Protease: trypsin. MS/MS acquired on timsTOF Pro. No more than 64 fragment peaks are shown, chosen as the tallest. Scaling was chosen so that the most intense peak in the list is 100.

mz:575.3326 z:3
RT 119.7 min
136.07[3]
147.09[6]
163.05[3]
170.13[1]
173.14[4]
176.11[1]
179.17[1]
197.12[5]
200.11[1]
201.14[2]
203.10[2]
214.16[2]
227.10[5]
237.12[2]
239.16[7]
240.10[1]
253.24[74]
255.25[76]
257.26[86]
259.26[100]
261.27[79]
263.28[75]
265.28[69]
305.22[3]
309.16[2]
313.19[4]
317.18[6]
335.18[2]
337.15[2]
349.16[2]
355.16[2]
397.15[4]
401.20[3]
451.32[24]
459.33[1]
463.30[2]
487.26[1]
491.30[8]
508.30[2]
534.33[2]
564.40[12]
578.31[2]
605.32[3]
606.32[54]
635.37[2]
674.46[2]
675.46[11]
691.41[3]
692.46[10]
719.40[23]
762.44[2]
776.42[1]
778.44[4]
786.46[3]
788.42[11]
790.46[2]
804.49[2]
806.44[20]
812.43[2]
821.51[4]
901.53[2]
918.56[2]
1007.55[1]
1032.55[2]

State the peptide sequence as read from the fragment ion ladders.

In neutral form, the 3+ precursor at m/z 575.3326 has a mass of 1722.976 Da.

Starting from water plus a proton (19.018), the y series reads from the C-terminus:
y1 451.32: +432.30 = K(+304.21)
y2 564.40: +113.08 = L/I
y3 692.46: +128.06 = Q
y4 821.51: +129.05 = E
y5 918.56: +97.05 = P
Taking the last y ion from MH+ leaves 805.42 = a stretch of undetermined residues

b-ion series, N-terminus onward, starting at 1.007 (a proton):
b1 491.30: +490.29 = W with the terminal +304.21
b2 606.32: +115.02 = D
b3 719.40: +113.08 = L/I
b4 806.44: +87.04 = S
b6 1032.55: +226.11 = possibly E + P (order not shown)
Final b -> MH+ less water: 673.42 = a stretch of undetermined residues

The peptide (tmtpro)-WDLSPEQIK(tmtpro) is the match, with a theoretical mass of 1722.980 Da. The mass differences alone cannot distinguish L from I.

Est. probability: 0.99
Peak annotations: 451.32 y1 | 564.40 y2 | 692.46 y3 | 821.51 y4 | 918.56 y5 | 491.30 b1 | 606.32 b2 | 719.40 b3 | 806.44 b4 | 1032.55 b6 | 674.46 y3-H2O | 804.49 y4-NH3 | 901.53 y5-NH3 | 788.42 b4-H2O | 463.30 a1 | 691.41 a3 | 778.44 a4 | 337.15 PEQ-H2O internal | 355.16 PEQ internal